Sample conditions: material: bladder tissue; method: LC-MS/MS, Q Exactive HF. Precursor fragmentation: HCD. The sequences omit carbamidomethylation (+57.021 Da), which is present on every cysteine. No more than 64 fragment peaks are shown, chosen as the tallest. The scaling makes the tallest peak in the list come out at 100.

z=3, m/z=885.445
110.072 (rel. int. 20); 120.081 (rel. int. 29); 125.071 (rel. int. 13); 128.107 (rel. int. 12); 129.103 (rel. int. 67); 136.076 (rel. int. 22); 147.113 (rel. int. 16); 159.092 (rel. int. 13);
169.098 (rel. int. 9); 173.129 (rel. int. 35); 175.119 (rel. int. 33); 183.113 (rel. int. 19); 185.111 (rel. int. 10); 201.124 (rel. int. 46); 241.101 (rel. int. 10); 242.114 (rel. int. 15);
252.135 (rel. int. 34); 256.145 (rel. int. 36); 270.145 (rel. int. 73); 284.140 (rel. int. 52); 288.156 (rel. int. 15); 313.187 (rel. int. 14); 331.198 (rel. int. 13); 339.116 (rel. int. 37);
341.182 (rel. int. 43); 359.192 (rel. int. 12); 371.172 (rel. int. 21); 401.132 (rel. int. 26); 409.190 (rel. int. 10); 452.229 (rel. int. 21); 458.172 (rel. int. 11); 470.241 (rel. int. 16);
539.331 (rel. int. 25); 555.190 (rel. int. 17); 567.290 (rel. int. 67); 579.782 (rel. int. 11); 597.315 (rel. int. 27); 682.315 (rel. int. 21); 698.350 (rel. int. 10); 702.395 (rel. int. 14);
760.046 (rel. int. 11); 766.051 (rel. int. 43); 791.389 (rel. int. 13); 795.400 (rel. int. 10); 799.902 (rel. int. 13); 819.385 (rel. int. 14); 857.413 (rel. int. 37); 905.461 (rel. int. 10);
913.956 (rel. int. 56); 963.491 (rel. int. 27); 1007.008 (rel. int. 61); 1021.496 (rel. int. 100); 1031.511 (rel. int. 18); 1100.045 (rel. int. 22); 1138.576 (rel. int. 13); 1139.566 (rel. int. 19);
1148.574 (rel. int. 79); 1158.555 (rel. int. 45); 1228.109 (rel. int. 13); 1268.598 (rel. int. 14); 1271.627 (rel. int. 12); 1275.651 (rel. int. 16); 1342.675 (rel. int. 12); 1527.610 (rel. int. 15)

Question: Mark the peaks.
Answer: 175.119 [y1], 567.290 [y5], 682.315 [y6], 795.400 [y7], 1021.496 [y9], 1158.555 [y10], 579.782 [y10^2+], 1342.675 [y12], 799.902 [y14^2+], 857.413 [y15^2+], 913.956 [y16^2+], 963.491 [y17^2+], 1007.008 [y18^2+], 1100.045 [y19^2+], 1148.574 [y20^2+], 201.124 [b2], 288.156 [b3], 359.192 [b4], 791.389 [y14-NH3^2+], 1139.566 [y20-H2O^2+], 183.113 [b2-H2O], 270.145 [b3-H2O], 341.182 [b4-H2O], 173.129 [a2], 331.198 [a4], 169.098 [int AP], 256.145 [int PW-CO], 284.140 [int PW], 313.187 [int QAI], 371.172 [int PWS], 470.241 [int PWSV], 698.350 [int PWSVID], 110.072 [immonium H], 136.076 [immonium Y], 159.092 [immonium W]

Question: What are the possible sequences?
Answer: VTSAPWSVIDQQAIHPELN[+0.9840]GATYR
Match confidence: 0.99
Other contenders: none close

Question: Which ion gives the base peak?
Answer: m/z 1021.496 is assigned as y9, that is, the last 9 residues (PELNGATYR), charge 1+.

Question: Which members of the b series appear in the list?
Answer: b2, b3 and b4.